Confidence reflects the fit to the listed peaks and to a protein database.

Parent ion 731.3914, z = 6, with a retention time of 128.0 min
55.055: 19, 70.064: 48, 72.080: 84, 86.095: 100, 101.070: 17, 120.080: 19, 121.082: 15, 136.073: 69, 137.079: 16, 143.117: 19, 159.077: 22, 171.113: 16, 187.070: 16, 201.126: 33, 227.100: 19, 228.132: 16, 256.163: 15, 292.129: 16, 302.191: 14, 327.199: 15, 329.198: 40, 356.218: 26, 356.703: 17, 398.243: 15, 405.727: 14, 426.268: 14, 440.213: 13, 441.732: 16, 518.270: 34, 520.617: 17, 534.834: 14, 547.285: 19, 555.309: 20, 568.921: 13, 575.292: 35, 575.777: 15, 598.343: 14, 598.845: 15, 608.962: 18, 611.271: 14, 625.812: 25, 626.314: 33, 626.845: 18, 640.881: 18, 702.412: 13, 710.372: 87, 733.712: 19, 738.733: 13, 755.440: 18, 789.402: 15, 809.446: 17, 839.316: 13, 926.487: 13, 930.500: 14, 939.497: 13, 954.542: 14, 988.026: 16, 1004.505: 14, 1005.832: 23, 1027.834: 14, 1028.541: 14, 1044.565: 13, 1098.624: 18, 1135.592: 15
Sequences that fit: {"LLEPIKEQFPIISYADFYQLAGVVAVEVTGGPEVPFHPGR": "90%"}
Monoisotopic mass: 4382.2991 Da | Mass error: +1.3 ppm | Share of listed intensity explained: 55% | Bond coverage: 12 of 39 | Protein match: L-ascorbate peroxidase (APX, A0A2P1EDR3) | Residues: 80-119
Peaks accounted for:
70.064  imm(P)
72.080  imm(V)
86.095  imm(L/I)
101.070  imm(Q)
120.080  imm(F)
143.117  VA-CO internal
159.077  TG internal
171.113  VA internal
187.070  AD internal
227.100  EP internal
228.132  AGV internal
292.129  YQ internal
329.198  y3
356.218  b3
518.270  y9++
575.292  y11++
598.343  b10++
598.845  b10++ iso1
625.812  y12++
626.314  y12++ iso1
702.412  b12-H2O++
710.372  y6
789.402  y15++
809.446  y7
988.026  y20++
1044.565  y21++
1098.624  b9

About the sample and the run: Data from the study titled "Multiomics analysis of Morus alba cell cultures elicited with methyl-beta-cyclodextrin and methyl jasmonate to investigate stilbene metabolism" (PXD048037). Sampled organism(s): Morus alba. Protein digestion was performed with trypsin. Note that the data were acquired on 6550 iFunnel Q-TOF LC/MS with CID fragmentation.